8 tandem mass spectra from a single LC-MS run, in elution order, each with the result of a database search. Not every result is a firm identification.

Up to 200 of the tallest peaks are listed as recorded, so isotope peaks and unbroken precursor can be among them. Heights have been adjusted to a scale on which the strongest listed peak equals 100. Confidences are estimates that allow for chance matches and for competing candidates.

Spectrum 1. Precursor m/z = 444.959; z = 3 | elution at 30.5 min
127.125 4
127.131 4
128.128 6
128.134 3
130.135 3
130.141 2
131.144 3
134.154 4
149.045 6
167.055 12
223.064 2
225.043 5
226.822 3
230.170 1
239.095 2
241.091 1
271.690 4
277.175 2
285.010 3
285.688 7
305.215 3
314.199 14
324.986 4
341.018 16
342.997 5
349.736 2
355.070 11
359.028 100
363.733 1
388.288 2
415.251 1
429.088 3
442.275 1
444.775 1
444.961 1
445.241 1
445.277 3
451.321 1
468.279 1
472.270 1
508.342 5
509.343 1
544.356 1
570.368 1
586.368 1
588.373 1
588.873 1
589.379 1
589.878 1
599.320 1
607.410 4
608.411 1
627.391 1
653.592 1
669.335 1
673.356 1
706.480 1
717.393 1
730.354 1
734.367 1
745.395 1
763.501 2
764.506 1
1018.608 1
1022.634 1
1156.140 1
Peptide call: K(tmtpro)HGVVGK(tmtpro)
Assignment confidence: 45%
Other contenders: (tmtpro)-KHGVVGK(tmtpro) [40%]; other [15%]
Too few site-determining ions to place the modification firmly.
Measured neutral mass: 1331.855 Da
Identified fragments for the first candidate: 314.199 b3^2+, 285.688 b2^2+, 128.128 tag reporter, 508.342 y2, 127.125 tag reporter, 127.131 tag reporter, 607.410 y3, 134.154 tag reporter, 128.134 tag reporter, 131.144 tag reporter, 130.135 tag reporter, 305.215 tag ion, 277.175 b2-NH3^2+, 130.141 tag reporter, 763.501 y5, 451.321 y1, 363.733 b4^2+, 444.961 p^3+, 570.368 b2, 442.275 y6-NH3^2+, 706.480 y4, 608.411 y3 isotope, 509.343 y2 isotope, 764.506 y5 isotope, 627.391 b3

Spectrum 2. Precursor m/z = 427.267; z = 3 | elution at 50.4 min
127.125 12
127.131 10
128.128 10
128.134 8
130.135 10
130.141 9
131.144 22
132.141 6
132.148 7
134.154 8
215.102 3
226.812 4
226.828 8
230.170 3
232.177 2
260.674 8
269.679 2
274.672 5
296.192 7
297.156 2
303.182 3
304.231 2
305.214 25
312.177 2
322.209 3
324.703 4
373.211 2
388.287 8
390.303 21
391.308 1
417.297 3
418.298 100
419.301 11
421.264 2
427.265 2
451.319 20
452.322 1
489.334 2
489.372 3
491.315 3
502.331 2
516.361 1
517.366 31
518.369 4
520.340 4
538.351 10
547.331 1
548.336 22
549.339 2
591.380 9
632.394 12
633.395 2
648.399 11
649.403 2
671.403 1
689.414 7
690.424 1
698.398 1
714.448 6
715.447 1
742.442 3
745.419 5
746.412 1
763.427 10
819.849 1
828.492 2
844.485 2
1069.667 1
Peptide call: no reliable match
Measured neutral mass: 1278.779 Da

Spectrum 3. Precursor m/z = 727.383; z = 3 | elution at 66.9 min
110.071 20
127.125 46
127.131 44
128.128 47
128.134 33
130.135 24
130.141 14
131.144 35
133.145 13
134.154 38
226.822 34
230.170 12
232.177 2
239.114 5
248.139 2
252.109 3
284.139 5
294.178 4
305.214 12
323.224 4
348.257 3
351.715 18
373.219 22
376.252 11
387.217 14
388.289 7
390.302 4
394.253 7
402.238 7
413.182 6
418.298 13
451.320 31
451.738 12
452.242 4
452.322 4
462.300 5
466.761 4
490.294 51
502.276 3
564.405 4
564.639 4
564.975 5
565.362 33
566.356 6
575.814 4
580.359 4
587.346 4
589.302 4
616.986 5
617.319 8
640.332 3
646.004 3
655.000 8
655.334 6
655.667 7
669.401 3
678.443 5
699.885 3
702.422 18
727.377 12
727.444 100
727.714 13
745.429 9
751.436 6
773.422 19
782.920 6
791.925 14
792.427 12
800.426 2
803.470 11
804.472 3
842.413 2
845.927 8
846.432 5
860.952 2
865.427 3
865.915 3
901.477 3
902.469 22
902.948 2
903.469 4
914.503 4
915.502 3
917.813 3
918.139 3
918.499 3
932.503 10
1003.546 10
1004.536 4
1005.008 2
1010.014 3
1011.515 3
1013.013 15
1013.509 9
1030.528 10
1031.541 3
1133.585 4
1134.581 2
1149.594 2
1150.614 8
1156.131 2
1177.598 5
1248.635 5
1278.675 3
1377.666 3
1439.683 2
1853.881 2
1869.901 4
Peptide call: (tmtpro)-ANPWQ(deam)QFAETHNK(tmtpro)
Assignment confidence: 98%
Modified residues: a TMTpro tag on the N-terminus, deamidation on Q5 and a TMTpro tag on K13
Share of listed intensity explained: 60%
Measured neutral mass: 2179.127 Da
Identified fragments: 490.294 b2, 128.128 tag reporter, 127.125 tag reporter, 127.131 tag reporter, 134.154 tag reporter, 131.144 tag reporter, 565.362 y2, 128.134 tag reporter, 451.320 y1, 130.135 tag reporter, 902.469 b5, 110.071 imm(H), 773.422 b4, 702.422 y3, 351.715 y3^2+, 130.141 tag reporter, 133.145 tag reporter, 305.214 tag ion, 376.252 b1, 803.470 y4, 1003.546 y6, 932.503 y5, 1030.528 b6, 745.429 a4, 845.927 y11^2+, 1150.614 y7, 402.238 y4^2+, 413.182 PWQ(deam) internal, 462.300 a2, 846.432 y11^2+ isotope, 1248.635 b8, 1177.598 b7, 239.114 TH internal, 284.139 PW internal, 452.322 y1 isotope, 587.346 b3, 903.469 b5 isotope, 914.503 y5-H2O, 466.761 y5^2+, 1133.585 y7-NH3, 575.814 y7^2+, 804.472 y4 isotope, 502.276 y6^2+, 1377.666 b9, 252.109 HN internal, 915.502 y5-H2O isotope, 348.257 a1, 1278.675 y8, 1149.594 a7, 902.948 y12^2+, 1134.581 y7-NH3 isotope

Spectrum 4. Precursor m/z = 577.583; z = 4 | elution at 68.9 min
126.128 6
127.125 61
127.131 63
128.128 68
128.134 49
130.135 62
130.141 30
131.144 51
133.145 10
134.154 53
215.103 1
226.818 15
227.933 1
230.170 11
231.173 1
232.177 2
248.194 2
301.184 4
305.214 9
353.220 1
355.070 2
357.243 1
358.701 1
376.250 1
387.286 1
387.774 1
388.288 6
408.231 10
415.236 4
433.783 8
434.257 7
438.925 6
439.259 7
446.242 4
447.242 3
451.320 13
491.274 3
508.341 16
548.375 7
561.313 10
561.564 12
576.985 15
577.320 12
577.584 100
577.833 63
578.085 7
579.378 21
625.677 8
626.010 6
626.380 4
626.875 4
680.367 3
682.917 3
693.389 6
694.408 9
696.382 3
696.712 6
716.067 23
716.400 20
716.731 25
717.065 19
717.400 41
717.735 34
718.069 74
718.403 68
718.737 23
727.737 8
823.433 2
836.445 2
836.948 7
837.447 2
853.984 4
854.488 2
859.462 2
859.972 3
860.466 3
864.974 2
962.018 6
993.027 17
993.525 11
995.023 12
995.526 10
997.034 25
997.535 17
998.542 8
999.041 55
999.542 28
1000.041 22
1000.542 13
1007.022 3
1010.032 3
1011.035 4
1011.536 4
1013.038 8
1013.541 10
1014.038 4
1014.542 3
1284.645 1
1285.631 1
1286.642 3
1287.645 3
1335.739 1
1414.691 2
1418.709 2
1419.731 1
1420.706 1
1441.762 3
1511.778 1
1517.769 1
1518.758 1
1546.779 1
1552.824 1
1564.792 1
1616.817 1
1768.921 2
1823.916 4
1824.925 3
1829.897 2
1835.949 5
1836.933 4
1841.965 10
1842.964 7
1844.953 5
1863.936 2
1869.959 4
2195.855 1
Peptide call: (tmtpro)-EK(tmtpro)PTWLEVDAGK(tmtpro) + a sodium ion in place of a proton (+21.982 Da) (site open)
Assignment confidence: 40%
Other contenders: other [60%]
Measured neutral mass: 2306.303 Da
Identified fragments: 577.584 p^4+, 128.128 tag reporter, 127.131 tag reporter, 577.833 p^4+ isotope, 130.135 tag reporter, 127.125 tag reporter, 134.154 tag reporter, 131.144 tag reporter, 128.134 tag reporter, 130.141 tag reporter, 579.378 y3, 508.341 y2, 451.320 y1, 408.231 y5^2+, 133.145 tag reporter, 305.214 tag ion, 433.783 b2^2+, 578.085 p^4+ 2nd isotope, 434.257 b1, 126.128 tag reporter, 1441.762 y10, 864.974 b9^2+, 358.701 y4^2+

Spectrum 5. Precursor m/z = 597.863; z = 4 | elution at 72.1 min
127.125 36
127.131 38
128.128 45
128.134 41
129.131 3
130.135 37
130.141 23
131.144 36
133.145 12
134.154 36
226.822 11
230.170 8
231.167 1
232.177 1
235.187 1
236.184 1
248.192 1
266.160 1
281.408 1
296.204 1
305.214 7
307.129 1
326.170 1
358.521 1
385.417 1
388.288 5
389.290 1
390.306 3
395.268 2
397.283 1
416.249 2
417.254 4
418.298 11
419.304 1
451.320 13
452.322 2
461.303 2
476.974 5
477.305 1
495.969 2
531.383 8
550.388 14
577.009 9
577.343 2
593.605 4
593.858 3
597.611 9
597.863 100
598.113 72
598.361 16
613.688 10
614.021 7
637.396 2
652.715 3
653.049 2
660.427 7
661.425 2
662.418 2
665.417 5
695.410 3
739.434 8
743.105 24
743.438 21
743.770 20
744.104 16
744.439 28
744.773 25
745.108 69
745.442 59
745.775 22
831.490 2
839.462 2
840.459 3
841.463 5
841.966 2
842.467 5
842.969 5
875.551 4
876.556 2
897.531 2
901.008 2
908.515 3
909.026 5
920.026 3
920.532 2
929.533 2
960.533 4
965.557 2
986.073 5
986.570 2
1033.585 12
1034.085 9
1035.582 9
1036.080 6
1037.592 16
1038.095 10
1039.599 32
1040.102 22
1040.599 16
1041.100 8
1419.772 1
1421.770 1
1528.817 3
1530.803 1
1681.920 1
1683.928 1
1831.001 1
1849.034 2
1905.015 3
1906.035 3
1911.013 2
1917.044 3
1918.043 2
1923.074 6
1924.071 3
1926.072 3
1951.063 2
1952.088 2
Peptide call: (tmtpro)-ILENGEVK(tmtpro)PLDVK(tmtpro) plus a sodium ion in place of a proton (+21.982 Da), site not determined
Assignment confidence: 90%
Measured neutral mass: 2387.423 Da
Identified fragments: 597.863 p^4+, 598.113 p^4+ isotope, 128.128 tag reporter, 128.134 tag reporter, 127.131 tag reporter, 130.135 tag reporter, 131.144 tag reporter, 134.154 tag reporter, 127.125 tag reporter, 130.141 tag reporter, 598.361 p^4+ 2nd isotope, 550.388 y2, 451.320 y1, 133.145 tag reporter, 418.298 b1, 577.009 y10^3+, 531.383 b2, 660.427 b3, 305.214 tag ion, 665.417 y6^2+, 986.073 y12^2+, 476.974 y7^3+, 593.605 p-NH3^4+, 960.533 b6, 920.026 b11^2+, 129.131 tag reporter, 390.306 a1, 593.858 p-NH3^4+ isotope, 577.343 y10^3+ isotope, 897.531 y5, 929.533 y11^2+, 661.425 EVK(tmtpro) internal, 831.490 b5, 986.570 y12^2+ isotope, 920.532 b11^2+ isotope, 452.322 y1 isotope, 419.304 b1 isotope, 477.305 y7^3+ isotope

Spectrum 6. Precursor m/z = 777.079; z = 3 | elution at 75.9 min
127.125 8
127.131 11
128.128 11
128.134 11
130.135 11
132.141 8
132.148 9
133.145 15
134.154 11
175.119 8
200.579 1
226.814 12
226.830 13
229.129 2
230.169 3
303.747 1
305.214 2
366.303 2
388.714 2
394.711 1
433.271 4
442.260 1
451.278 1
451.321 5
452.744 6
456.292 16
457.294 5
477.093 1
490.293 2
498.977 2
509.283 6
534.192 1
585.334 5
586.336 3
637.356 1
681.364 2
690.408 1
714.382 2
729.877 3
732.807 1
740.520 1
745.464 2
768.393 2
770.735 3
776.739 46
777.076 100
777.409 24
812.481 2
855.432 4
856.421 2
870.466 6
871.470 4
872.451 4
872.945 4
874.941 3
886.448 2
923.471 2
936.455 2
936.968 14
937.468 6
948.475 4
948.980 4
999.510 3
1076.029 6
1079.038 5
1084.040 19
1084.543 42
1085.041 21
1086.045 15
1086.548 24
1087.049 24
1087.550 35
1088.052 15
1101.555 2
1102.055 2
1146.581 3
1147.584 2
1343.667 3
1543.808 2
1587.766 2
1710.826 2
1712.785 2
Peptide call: (tmtpro)-QFGMSIGRFEGVEEPLAR at M+2
Assignment confidence: 99%
Modified residues: a TMTpro tag on the N-terminus
Share of listed intensity explained: 25%
Protein's organism: Bdellovibrio bacteriovorus
Measured neutral mass: 2328.215 Da (M+2 peak)
Identified fragments: 456.292 y4, 133.145 tag reporter, 130.135 tag reporter, 128.128 tag reporter, 127.131 tag reporter, 134.154 tag reporter, 128.134 tag reporter, 132.148 tag reporter, 132.141 tag reporter, 175.119 y1, 127.125 tag reporter, 870.466 y8, 457.294 y4 isotope, 585.334 y5, 871.470 y8 isotope, 433.271 b1, 855.432 b5, 999.510 y9, 770.735 p-NH3^3+, 1146.581 y10, 586.336 y5 isotope, 714.382 y6, 768.393 b4, 1147.584 y10 isotope, 936.455 b14^2+, 229.129 y2-NH3, 305.214 tag ion, 637.356 b3

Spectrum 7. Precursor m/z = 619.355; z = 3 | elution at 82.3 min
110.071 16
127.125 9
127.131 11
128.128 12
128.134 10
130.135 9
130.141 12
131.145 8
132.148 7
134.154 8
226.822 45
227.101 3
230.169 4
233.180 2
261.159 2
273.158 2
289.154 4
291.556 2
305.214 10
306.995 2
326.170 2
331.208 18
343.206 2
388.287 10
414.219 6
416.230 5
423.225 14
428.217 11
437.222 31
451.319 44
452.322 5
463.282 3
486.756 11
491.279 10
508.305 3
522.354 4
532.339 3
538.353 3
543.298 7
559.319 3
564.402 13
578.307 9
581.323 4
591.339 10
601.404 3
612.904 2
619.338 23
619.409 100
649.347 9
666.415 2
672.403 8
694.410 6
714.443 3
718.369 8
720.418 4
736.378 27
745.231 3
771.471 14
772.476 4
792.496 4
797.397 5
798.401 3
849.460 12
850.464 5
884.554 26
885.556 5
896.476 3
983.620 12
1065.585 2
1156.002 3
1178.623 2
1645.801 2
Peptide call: (tmtpro)-GTN(deam)ASHVLVLIDGVR
Assignment confidence: 99%
Modified residues: a TMTpro tag on the N-terminus and deamidation on N3
Share of listed intensity explained: 43%
Measured neutral mass: 1855.043 Da
Identified fragments: 437.222 b6^2+, 736.378 b5, 884.554 y8, 331.208 y3, 110.071 imm(H), 771.471 y7, 130.141 tag reporter, 983.620 y9, 128.128 tag reporter, 127.131 tag reporter, 486.756 b7^2+, 305.214 tag ion, 128.134 tag reporter, 578.307 b3, 649.347 b4, 127.125 tag reporter, 130.135 tag reporter, 134.154 tag reporter, 672.403 y6, 718.369 b5-H2O, 131.145 tag reporter, 132.148 tag reporter, 543.298 b8^2+, 885.556 y8 isotope, 772.476 y7 isotope, 559.319 y5, 463.282 b2

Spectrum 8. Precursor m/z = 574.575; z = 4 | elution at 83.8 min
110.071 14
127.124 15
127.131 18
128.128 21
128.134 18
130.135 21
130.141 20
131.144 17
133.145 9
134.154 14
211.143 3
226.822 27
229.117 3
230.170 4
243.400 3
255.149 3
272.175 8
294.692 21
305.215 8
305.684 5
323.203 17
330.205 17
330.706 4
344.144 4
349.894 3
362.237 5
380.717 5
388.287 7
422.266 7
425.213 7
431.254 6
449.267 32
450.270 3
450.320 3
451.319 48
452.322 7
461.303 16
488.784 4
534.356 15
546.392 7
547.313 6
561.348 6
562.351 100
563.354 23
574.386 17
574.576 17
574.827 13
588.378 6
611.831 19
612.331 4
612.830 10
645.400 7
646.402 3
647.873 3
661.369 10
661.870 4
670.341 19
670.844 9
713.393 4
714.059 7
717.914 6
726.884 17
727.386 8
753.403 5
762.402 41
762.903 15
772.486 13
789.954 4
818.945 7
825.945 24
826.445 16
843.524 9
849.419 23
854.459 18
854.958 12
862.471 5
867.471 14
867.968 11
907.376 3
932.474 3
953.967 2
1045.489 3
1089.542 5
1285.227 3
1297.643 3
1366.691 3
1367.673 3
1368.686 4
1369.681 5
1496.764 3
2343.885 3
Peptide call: (tmtpro)-GSLPIALDEVITDGHK(tmtpro) and a sodium ion in place of a proton (+21.982 Da), position not fixed by the fragments
Assignment confidence: 90%
Measured neutral mass: 2294.271 Da
Identified fragments: 562.351 b3, 451.319 y1, 762.402 y11^2+, 449.267 b2, 563.354 b3 isotope, 130.135 tag reporter, 128.128 tag reporter, 294.692 y2^2+, 130.141 tag reporter, 670.341 y9^2+, 128.134 tag reporter, 127.131 tag reporter, 574.576 p^4+, 131.144 tag reporter, 726.884 y10^2+, 323.203 y3^2+, 127.124 tag reporter, 762.903 y11^2+ isotope, 534.356 a3, 867.471 y13^2+, 110.071 imm(H), 134.154 tag reporter, 772.486 b5, 574.827 p^4+ isotope, 867.968 y13^2+ isotope, 670.844 y9^2+ isotope, 843.524 b6, 133.145 tag reporter, 305.215 tag ion, 727.386 y10^2+ isotope, 818.945 y12^2+, 645.400 y3, 452.322 y1 isotope, 431.254 b2-H2O, 588.378 y2, 380.717 y4^2+, 362.237 b1, 753.403 y11-H2O^2+, 211.143 LP internal, 229.117 EV internal, 450.270 b2 isotope, 646.402 y3 isotope

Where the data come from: Protein digestion was performed with trypsin. Instrument: Orbitrap Fusion Lumos.